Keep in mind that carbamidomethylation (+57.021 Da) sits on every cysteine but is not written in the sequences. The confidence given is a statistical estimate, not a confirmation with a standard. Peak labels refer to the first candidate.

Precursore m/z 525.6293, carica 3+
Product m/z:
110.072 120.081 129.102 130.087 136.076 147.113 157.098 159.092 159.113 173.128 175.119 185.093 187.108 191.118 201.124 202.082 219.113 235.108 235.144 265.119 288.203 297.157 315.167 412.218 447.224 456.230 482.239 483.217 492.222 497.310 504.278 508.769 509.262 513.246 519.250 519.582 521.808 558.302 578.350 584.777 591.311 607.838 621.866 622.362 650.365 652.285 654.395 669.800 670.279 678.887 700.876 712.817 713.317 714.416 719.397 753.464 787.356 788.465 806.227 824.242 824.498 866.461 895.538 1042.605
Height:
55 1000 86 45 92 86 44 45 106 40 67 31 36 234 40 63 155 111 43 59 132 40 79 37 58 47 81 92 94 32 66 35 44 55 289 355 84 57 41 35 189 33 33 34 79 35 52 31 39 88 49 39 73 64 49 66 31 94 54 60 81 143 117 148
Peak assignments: 120.08 immonium F, 191.12 a_2, 219.11 b_2, 1042.61 y_9, 895.54 y_8, 678.89 y_12 2+, 147.11 y_1, 129.10 y_1-H2O, 521.81 y_9 2+, 824.50 y_7, 315.17 NSI internal, 753.46 y_6, 110.07 immonium H, 654.40 y_5, 130.09 y_1-NH3, 578.35 y_10 2+, 297.16 NSI-H2O internal, 622.36 y_11 2+ isotope, 621.87 y_11 2+
Best hit: FANSIFAAVEHIKK (0.99)
Mods: none | Formula: C74H115N19O19 | Theoretical neutral mass: 1573.8617 Da | Protein match: ATP-dependent RNA helicase MSS116, mitochondrial (MSS116, P15424) | Residues the ladder does not order: F1-A2, E10-K13

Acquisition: Sampled organism(s): Saccharomyces cerevisiae. Experimental condition: treatment: anti-FLAG pull-down (bait Xrn1-FLAG); extract: SDS-PAGE in-gel tryptic digest. Enzyme used for proteolysis: trypsin. Fragmentation was carried out by HCD, with Q Exactive as the instrument.